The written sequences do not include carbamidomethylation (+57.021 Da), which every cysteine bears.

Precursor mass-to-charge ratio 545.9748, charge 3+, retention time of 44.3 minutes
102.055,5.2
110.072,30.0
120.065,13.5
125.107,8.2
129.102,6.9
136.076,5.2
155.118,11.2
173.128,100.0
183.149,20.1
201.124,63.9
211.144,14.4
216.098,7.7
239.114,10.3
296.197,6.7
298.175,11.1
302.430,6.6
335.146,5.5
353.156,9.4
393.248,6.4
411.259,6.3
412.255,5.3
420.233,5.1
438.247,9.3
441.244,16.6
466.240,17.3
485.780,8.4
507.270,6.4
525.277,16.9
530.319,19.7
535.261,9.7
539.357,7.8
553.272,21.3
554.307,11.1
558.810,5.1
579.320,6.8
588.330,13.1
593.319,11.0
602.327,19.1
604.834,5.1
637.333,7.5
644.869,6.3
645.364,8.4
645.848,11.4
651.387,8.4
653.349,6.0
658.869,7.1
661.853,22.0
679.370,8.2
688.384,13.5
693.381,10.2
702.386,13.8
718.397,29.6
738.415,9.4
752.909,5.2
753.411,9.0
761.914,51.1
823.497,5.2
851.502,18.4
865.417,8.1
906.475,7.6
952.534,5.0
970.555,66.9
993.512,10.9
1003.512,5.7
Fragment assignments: 120.065: y1 +T; 530.319: y5; 970.555: y9; 485.780: y9^2+; 554.307: y10^2+ +H; 604.834: y11^2+ +T; 661.853: y12^2+ +N; 718.397: y13^2+ +I; 761.914: y14^2+ +S; 201.124: b2 +LS; 602.327: b11^2+; 658.869: b12^2+ +L; 702.386: b13^2+ +S; 102.055: y1-H2O; 653.349: y12-NH3^2+; 752.909: y14-H2O^2+; 296.197: b3-H2O; 593.319: b11-H2O^2+; 693.381: b13-H2O^2+; 173.128: a2; 183.149: int PL-CO; 211.144: int PL; 216.098: int NT; 239.114: int TH; 298.175: int PLS; 335.146: int NTH-H2O; 353.156: int NTH; 411.259: int PLSI; 441.244: int PSQK; 466.240: int INTH; 110.072: imm. H; 753.411: y14-H2O^2+ isotope
Sequence: LSINTHPSQKPLSIT
Match confidence: near certain
Modifications: none; Calculated mass: 1634.8992 Da; Precursor error: +2.1 ppm; Intensity explained: 69%; Bond coverage: 11 of 14; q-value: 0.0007; Taxon: Homo sapiens; Specificity: one end was not made by the enzyme; Residues the ladder does not order: P7-K10

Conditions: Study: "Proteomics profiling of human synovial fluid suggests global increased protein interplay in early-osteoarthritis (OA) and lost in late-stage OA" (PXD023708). Sample organism: Homo sapiens. The sample: material: synovial fluid; clinical group: knee osteoarthritis. The digest was prepared with trypsin. Spectra were acquired by HCD fragmentation; the instrument was Q Exactive HF-X.